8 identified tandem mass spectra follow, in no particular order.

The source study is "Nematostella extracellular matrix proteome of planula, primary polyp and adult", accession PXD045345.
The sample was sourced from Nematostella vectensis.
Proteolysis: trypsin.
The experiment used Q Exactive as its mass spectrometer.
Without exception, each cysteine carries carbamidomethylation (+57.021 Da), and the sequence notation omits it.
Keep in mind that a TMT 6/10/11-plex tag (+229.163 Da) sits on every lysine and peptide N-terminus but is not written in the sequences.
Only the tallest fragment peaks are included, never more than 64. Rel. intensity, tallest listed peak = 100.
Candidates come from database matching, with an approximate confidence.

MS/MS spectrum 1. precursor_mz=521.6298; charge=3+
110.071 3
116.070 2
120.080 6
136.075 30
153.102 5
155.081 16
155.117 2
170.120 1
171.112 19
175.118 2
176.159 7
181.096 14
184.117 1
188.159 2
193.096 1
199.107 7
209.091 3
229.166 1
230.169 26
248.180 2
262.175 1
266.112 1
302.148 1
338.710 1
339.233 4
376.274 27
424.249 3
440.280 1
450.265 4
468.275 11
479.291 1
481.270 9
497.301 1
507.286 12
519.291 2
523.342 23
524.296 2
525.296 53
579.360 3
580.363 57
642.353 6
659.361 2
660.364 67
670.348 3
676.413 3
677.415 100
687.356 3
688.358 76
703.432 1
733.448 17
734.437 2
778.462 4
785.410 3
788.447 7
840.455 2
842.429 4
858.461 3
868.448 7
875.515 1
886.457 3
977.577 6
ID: HTGYPTPGFK
Certainty: almost certain, 99%
Annotation: y1 +K at 376.274 | y2 +F at 523.342 | y2^2 at 262.175 | y3 +G at 580.363 | y4 +P at 677.415 | y5 +T at 778.462 | y6 +P at 875.515 | b1^2 +H at 184.117 | b2 +T at 468.275 | b3 +G at 525.296 | b4 +Y at 688.358 | b5 +P at 785.410 | b6 +T at 886.457 | b2-H2O at 450.265 | b3-H2O at 507.286 | b4-H2O at 670.348 | b6-H2O at 868.448 | a1 at 339.233 | a2 at 440.280 | a3 at 497.301 | a4 at 660.364 | a6 at 858.461 | internal PG at 155.081 | internal PT-CO at 171.112 | internal PT-H2O at 181.096 | internal PT at 199.107 | internal PGF at 302.148 | immonium H at 110.071 | immonium F at 120.080 | immonium Y at 136.075 | intact tag at 230.169

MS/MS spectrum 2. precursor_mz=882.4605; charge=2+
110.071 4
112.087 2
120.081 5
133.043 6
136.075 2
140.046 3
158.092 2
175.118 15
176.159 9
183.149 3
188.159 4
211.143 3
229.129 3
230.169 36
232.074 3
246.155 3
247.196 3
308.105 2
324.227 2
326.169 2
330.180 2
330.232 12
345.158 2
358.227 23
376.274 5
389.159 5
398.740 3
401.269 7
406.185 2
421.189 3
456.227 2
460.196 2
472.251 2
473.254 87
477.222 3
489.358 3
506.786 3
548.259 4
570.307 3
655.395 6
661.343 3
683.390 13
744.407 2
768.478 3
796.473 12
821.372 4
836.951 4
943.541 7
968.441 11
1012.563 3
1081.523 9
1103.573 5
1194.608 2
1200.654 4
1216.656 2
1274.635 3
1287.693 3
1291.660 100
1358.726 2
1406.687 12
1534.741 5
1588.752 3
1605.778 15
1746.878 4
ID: QDPIIFCLAACAR
Certainty: almost certain, 99%
Annotation: y1 +R at 175.118 | y2 +A at 246.155 | y3 +C at 406.185 | y4 +A at 477.222 | y5 +A at 548.259 | y6 +L at 661.343 | y7 +C at 821.372 | y8 +F at 968.441 | y9 +I at 1081.523 | y10 +I at 1194.608 | y11 +P at 1291.660 | y12 +D at 1406.687 | b1 +Q at 358.227 | b2 +D at 473.254 | b3 +P at 570.307 | b4 +I at 683.390 | b5 +I at 796.473 | b6 +F at 943.541 | b7 +C at 1103.573 | b8 +L at 1216.656 | b9 +A at 1287.693 | b10 +A at 1358.726 | y1-NH3 at 158.092 | y2-NH3 at 229.129 | y3-NH3 at 389.159 | y4-NH3 at 460.196 | y11-NH3 at 1274.635 | b2-NH3 at 456.227 | a1 at 330.232 | a4 at 655.395 | a5 at 768.478 | internal PI-CO at 183.149 | internal PI at 211.143 | internal AC at 232.074 | internal FC at 308.105 | internal PII at 324.227 | internal DPI at 326.169 | internal CLA at 345.158 | internal IFC at 421.189 | internal PIIFCL at 744.407 | immonium R-NH3 at 112.087 | immonium F at 120.081 | immonium C(cam) at 133.043 | intact tag at 230.169

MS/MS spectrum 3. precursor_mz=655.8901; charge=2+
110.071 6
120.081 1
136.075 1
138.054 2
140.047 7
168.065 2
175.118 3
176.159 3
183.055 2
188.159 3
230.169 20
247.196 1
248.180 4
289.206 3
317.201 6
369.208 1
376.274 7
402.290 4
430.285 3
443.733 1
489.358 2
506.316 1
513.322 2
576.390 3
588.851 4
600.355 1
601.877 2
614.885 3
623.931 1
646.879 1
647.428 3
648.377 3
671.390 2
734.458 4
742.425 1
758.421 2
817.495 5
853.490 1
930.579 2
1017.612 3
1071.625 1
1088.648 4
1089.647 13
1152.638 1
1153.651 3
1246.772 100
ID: SLM(+15.99)SASIK
Certainty: highly likely, 90%
Annotation: y1 +K at 376.274 | y2 +I at 489.358 | y3 +S at 576.390 | y4 +A at 647.428 | y5 +S at 734.458 | b1 +S at 317.201 | b2 +L at 430.285 | y6-CH4SO at 817.495 | y7-CH4SO at 930.579 | b3-CH4SO at 513.322 | b4-CH4SO at 600.355 | b5-CH4SO at 671.390 | b6-CH4SO at 758.421 | a1 at 289.206 | a2 at 402.290 | p-H2O^2 at 646.879 | intact tag at 230.169

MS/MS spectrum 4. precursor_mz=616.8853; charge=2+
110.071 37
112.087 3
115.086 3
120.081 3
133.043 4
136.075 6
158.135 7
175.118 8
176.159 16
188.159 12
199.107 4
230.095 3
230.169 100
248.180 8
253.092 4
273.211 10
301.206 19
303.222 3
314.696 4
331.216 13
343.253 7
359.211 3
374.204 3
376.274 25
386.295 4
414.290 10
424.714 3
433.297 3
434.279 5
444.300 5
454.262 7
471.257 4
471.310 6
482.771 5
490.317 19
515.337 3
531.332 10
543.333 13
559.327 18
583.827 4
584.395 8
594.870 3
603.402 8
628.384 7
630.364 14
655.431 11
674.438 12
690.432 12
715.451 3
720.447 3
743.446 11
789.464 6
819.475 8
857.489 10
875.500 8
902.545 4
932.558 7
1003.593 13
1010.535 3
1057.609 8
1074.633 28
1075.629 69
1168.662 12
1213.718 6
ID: ALESLNK
Certainty: almost certain, 99%
Annotation: y1 +K at 376.274 | y2 +N at 490.317 | y3 +L at 603.402 | y4 +S at 690.432 | y5 +E at 819.475 | y6 +L at 932.558 | b1 +A at 301.206 | b2 +L at 414.290 | b3 +E at 543.333 | b4 +S at 630.364 | b5 +L at 743.446 | b6 +N at 857.489 | a1 at 273.211 | a2 at 386.295 | a3 at 515.337 | a5 at 715.451 | intact tag at 230.169

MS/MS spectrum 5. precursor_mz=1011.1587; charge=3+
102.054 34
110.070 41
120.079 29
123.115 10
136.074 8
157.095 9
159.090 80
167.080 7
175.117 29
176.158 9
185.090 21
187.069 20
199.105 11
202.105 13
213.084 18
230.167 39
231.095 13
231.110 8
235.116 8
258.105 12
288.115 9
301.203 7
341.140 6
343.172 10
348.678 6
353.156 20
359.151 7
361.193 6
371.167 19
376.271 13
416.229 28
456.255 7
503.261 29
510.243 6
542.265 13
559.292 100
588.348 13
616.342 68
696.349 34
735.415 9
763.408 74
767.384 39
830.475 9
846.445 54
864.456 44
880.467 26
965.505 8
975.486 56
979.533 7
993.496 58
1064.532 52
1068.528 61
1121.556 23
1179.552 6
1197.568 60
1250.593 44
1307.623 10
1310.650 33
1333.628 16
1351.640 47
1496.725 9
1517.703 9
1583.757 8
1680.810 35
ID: ADSIFTEAGETPSWLEGMIAHPTWR
Certainty: almost certain, 99%
Annotation: y1 +R at 175.117 | y2 +W at 361.193 | y4 +PT at 559.292 | y5 +H at 696.349 | y5^2 at 348.678 | y6 +A at 767.384 | y7 +I at 880.467 | y9 +GM at 1068.528 | y10 +E at 1197.568 | y11 +L at 1310.650 | y12 +W at 1496.725 | y13 +S at 1583.757 | y14 +P at 1680.810 | b1 +A at 301.203 | b2 +D at 416.229 | b3 +S at 503.261 | b4 +I at 616.342 | b5 +F at 763.408 | b6 +T at 864.456 | b7 +E at 993.496 | b8 +A at 1064.532 | b9 +G at 1121.556 | b10 +E at 1250.593 | b11 +T at 1351.640 | y4-NH3 at 542.265 | y10-H2O at 1179.552 | b6-H2O at 846.445 | b7-H2O at 975.486 | b11-H2O at 1333.628 | b13-H2O at 1517.703 | a4 at 588.348 | a5 at 735.415 | a7 at 965.505 | internal PS-CO at 157.095 | internal PS-H2O at 167.080 | internal PS at 185.090 | internal GE at 187.069 | internal TP at 199.105 | internal TE-H2O at 213.084 | internal TE at 231.095 | internal HP at 235.116 | internal EAG at 258.105 | internal GET at 288.115 | internal PSW-H2O at 353.156 | internal TEAG at 359.151 | internal PSW at 371.167 | immonium E at 102.054 | immonium H at 110.070 | immonium F at 120.079 | immonium W at 159.090 | intact tag at 230.167

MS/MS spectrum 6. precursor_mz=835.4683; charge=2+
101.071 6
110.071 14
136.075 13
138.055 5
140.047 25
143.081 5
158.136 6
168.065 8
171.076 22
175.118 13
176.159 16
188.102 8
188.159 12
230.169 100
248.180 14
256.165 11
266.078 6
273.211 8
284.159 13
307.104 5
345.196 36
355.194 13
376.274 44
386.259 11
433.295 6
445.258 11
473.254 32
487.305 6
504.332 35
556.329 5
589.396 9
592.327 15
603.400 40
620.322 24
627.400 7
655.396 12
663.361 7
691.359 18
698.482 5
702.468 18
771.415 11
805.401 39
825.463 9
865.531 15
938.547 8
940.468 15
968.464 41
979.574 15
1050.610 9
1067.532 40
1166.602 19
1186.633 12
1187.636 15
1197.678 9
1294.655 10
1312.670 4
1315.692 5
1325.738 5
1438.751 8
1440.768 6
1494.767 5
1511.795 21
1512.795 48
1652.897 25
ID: DQFANYVVQK
Certainty: almost certain, 99%
Annotation: y1 +K at 376.274 | y2 +Q at 504.332 | y3 +V at 603.400 | y4 +V at 702.468 | y5 +Y at 865.531 | y6 +N at 979.574 | y7 +A at 1050.610 | y8 +F at 1197.678 | y9 +Q at 1325.738 | b1 +D at 345.196 | b2 +Q at 473.254 | b3 +F at 620.322 | b4 +A at 691.359 | b5 +N at 805.401 | b6 +Y at 968.464 | b7 +V at 1067.532 | b8 +V at 1166.602 | b9 +Q at 1294.655 | y2-NH3 at 487.305 | a2 at 445.258 | a3 at 592.327 | a4 at 663.361 | a6 at 940.468 | immonium Q at 101.071 | immonium Y at 136.075 | intact tag at 230.169

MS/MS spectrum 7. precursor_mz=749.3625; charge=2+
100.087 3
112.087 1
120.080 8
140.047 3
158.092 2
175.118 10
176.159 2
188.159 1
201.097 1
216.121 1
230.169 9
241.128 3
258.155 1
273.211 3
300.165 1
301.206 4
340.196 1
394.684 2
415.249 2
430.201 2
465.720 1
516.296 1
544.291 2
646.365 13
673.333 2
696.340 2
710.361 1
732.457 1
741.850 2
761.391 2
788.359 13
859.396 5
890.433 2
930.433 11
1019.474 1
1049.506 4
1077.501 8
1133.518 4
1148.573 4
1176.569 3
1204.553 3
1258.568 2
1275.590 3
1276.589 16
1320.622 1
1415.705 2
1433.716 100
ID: ANEEDAAFVM(+15.99)R
Certainty: almost certain, 99%
Annotation: y1 +R at 175.118 | y6 at 710.361 | b1 +A at 301.206 | b2 +N at 415.249 | b3 +E at 544.291 | b4 +E at 673.333 | b5 +D at 788.359 | b6 +A at 859.396 | b7 +A at 930.433 | b8 +F at 1077.501 | b9 +V at 1176.569 | y1-NH3 at 158.092 | y2-CH4SO at 258.155 | y6-CH4SO at 646.365 | y7-CH4SO at 761.391 | y8-CH4SO at 890.433 | y9-CH4SO at 1019.474 | y10-CH4SO at 1133.518 | a1 at 273.211 | a3 at 516.296 | a8 at 1049.506 | a9 at 1148.573 | immonium R-NH3 at 112.087 | immonium F at 120.080 | intact tag at 230.169

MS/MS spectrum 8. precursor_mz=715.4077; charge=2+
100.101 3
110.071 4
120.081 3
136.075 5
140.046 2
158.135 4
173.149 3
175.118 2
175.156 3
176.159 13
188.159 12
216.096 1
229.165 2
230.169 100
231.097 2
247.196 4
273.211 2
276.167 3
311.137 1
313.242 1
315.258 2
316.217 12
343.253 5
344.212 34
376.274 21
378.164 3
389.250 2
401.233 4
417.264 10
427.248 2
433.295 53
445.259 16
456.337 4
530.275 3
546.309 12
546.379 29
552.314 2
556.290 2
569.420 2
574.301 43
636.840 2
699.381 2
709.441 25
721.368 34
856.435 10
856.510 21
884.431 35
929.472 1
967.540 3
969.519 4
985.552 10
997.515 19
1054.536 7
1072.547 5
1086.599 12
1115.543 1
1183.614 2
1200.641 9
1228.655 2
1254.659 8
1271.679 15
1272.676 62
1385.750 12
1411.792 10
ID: NTEFYLGK
Certainty: almost certain, 99%
Annotation: y1 +K at 376.274 | y2 +G at 433.295 | y3 +L at 546.379 | y4 +Y at 709.441 | y5 +F at 856.510 | y6 +E at 985.552 | y7 +T at 1086.599 | b1 +N at 344.212 | b2 +T at 445.259 | b3 +E at 574.301 | b4 +F at 721.368 | b5 +Y at 884.431 | b6 +L at 997.515 | b7 +G at 1054.536 | y6-H2O at 967.540 | b2-H2O at 427.248 | b3-H2O at 556.290 | a1 at 316.217 | a2 at 417.264 | a3 at 546.309 | a5 at 856.435 | a6 at 969.519 | internal TE at 231.097 | internal FY at 311.137 | internal TEF at 378.164 | immonium F at 120.081 | immonium Y at 136.075 | intact tag at 230.169